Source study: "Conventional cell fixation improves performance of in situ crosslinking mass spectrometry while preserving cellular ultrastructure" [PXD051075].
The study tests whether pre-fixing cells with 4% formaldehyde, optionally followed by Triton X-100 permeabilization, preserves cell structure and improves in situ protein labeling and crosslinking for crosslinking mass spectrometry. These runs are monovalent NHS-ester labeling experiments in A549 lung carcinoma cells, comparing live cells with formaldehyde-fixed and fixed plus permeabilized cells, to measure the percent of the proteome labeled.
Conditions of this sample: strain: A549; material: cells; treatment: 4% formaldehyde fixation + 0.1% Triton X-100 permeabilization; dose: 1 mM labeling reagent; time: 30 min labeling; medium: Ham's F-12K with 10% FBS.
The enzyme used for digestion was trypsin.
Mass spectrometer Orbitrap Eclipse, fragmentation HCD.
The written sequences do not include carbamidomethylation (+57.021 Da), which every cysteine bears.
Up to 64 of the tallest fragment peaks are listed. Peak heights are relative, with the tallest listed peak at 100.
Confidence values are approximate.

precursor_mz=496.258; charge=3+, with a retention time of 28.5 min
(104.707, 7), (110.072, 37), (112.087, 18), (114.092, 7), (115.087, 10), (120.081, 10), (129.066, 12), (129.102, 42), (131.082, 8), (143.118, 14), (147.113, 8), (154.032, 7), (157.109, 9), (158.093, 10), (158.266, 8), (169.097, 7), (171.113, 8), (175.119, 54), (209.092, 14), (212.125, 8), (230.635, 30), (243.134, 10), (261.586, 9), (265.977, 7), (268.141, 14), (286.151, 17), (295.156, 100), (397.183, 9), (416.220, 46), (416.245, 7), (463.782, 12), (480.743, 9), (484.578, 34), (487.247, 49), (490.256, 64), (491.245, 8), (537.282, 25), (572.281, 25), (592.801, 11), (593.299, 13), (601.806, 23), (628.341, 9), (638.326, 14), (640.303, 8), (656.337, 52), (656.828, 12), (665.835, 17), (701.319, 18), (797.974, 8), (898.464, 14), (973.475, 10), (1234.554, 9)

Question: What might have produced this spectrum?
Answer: QRELEIEERER
Est. probability: 99%
Could also be: none

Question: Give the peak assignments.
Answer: 295.156 [y4^2], 490.256 [precursor-H2O^3], 175.119 [y1], 656.337 [b5], 416.220 [y6^2], 230.635 [y3^2], 537.282 [y8^2], 572.281 [y4-NH3], 601.806 [y9^2], 701.319 [y5-NH3], 112.087 [R-NH3 immonium], 286.151 [y2-H2O], 268.141 [b2-NH3], 638.326 [b5-H2O], 898.464 [b7], 593.299 [y9-H2O^2 13C], 656.828 [b10^2], 592.801 [y9-H2O^2], 243.134 [int(EL)], 158.093 [y1-NH3], 628.341 [a5], 480.743 [y7^2], 157.109 [y1-H2O], 397.183 [b3-NH3]

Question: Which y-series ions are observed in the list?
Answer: y1, y3, y4, y6, y7, y8 and y9.

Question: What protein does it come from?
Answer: Eukaryotic translation initiation factor 3 subunit A (EIF3A, Q14152, Homo sapiens), residues 860 to 870.

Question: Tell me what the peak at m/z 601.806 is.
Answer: m/z 601.806 is y9^2: the last 9 residues (ELEIEERER), charge 2+.

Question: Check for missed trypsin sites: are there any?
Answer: It contains 2, located after R2 and R9.